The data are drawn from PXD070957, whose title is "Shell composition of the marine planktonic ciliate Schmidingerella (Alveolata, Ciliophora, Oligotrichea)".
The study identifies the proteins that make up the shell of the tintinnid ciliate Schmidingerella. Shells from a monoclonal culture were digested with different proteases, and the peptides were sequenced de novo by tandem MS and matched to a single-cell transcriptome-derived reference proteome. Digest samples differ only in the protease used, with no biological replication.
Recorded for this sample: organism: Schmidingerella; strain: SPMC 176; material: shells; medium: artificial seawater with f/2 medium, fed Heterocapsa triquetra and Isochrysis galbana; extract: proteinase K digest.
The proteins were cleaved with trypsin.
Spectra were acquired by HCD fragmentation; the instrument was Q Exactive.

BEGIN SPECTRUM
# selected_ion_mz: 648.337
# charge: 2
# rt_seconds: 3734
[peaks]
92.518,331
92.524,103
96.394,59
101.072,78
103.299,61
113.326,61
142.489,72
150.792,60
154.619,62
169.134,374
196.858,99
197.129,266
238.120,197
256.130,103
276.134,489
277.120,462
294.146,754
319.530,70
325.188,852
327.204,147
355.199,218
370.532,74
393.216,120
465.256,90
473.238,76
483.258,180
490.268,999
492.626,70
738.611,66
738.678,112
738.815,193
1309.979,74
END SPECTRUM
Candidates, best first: unassigned
Observed mass: 1294.659 Da